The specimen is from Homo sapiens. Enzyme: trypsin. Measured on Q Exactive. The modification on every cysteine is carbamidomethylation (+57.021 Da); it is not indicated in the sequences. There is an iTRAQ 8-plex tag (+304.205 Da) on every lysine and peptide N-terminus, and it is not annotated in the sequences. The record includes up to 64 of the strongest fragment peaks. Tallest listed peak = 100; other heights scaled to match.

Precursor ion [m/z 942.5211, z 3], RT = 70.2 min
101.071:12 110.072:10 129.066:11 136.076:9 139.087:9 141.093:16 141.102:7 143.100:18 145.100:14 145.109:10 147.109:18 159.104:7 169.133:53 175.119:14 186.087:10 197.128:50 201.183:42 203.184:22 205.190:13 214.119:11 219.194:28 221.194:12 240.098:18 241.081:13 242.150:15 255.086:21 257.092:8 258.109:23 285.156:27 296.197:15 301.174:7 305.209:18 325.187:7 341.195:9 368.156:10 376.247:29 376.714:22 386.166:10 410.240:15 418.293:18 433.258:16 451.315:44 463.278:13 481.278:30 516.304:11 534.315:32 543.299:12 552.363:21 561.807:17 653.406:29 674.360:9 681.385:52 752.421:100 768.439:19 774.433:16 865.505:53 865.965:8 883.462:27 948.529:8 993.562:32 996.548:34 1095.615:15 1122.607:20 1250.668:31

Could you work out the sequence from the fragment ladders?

Precursor m/z = 942.5211, charge = 3+, neutral mass = 2824.541 Da.

y ladder, starting at 19.018 for water plus a proton, read from the C-terminus:
y1 451.315: +432.297 = K(+304.21)
y2 552.363: +101.048 = T
y3 653.406: +101.043 = T
y4 768.439: +115.033 = D
y5 883.462: +115.023 = D
y6 996.548: +113.086 = L/I
y7 1095.615: +99.067 = V
What remains between the final y ion and the whole peptide (MH+)? 1729.93 = a gap (residues unknown)

The b ions, taken from the N-terminus, build up from a proton (1.007):
b1 376.247: +375.240 = A with the terminal +304.21
b2 463.278: +87.031 = S
b3 534.315: +71.037 = A
b4 681.385: +147.070 = F
b5 752.421: +71.036 = A
b6 865.505: +113.084 = L/I
b7 993.562: +128.057 = Q
b8 1122.607: +129.045 = E
b9 1250.668: +128.061 = Q

b 1250.668 plus y 1095.615 differs from the neutral mass plus two protons by 480.27 = a gap (residues unknown)

These singly charged ions give only part of the sequence: ASAFALQEQ<gap 480.27>VLDDTTK. L is written for L/I.

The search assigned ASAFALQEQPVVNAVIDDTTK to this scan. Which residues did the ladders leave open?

480.27 = PVVNA (calculated 480.270)
Whole peptide: calculated 2824.543 Da, measured 2824.541.

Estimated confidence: 99%
Peak identities:
451.32 y1+
552.36 y2+
653.41 y3+
768.44 y4+
883.46 y5+
996.55 y6+
1095.62 y7+
376.25 b1+
463.28 b2+
534.32 b3+
681.39 b4+
752.42 b5+
865.51 b6+
993.56 b7+
1122.61 b8+
1250.67 b9+
516.30 b3-H2O+
169.13 int. PV-CO
186.09 int. NA
197.13 int. PV
214.12 int. VN
240.10 int. QE-H2O
242.15 int. LQ
258.11 int. QE
285.16 int. VNA
296.20 int. PVV
325.19 int. QPV
368.16 int. QEQ-H2O
386.17 int. QEQ
410.24 int. PVVN
481.28 int. PVVNA
101.07 Q immonium
305.21 intact tag